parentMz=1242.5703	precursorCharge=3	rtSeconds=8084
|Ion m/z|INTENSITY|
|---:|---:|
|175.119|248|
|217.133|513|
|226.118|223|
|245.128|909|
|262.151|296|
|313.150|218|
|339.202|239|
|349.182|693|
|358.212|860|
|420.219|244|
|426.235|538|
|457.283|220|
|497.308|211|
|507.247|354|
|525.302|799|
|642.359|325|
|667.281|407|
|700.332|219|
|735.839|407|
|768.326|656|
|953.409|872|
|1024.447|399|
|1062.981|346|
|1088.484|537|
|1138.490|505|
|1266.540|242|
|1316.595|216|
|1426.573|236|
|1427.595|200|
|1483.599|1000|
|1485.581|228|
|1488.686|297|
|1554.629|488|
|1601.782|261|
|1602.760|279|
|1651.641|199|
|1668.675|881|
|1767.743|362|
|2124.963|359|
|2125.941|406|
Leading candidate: SPQLVFDDADLDTALPFLVNAGC[+57.0215]QNAGQTC[+57.0215]SASSR 0.99
Modified residues: carbamidomethylation on C23 and carbamidomethylation on C30; Theoretical neutral mass: 3724.7097 Da; Precursor error: -5.5 ppm; Bonds covered: 23 of 34; Protein match: Aldehyde dehydrogenase family protein (SPO0097, Q5LWQ0); Residues: 259-293; Taxon: Ruegeria pomeroyi; Order taken from the database: S1-Q3, F6-D10, L11-D12, T13-A14, P16-L18, G27-Q28
Fragment ions: [(175.119, "y1"), (226.118, "internal PQ"), (245.128, "y2-NH3"), (262.151, "y2"), (313.150, "b3"), (339.202, "internal PQL"), (349.182, "y3"), (358.212, "internal LPF"), (420.219, "y4"), (426.235, "b4"), (457.283, "internal PFLV"), (497.308, "a5"), (507.247, "y5"), (525.302, "b5"), (642.359, "internal PFLVNA"), (667.281, "y6"), (768.326, "y7"), (953.409, "y9"), (1024.447, "y10"), (1062.981, "y20^2+"), (1088.484, "b10"), (1138.490, "y11"), (1266.540, "y12"), (1316.595, "b12"), (1426.573, "y13"), (1483.599, "y14"), (1488.686, "b14"), (1554.629, "y15"), (1601.782, "b15"), (1651.641, "y16-NH3"), (1668.675, "y16"), (1767.743, "y17"), (2124.963, "y20")]

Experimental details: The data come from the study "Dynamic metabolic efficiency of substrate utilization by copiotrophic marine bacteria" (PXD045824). Species in the dataset: Alteromonas macleodii and Ruegeria pomeroyi DSS-3. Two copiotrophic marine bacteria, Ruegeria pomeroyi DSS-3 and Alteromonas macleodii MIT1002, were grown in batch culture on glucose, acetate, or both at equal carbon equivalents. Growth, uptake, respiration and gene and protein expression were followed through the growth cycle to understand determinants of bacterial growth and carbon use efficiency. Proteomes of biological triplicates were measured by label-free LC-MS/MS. Recorded for this sample: strain: DSS-3; material: cells; medium: acetate. Peptides were produced with trypsin as the protease. The measurements were made on Orbitrap Fusion.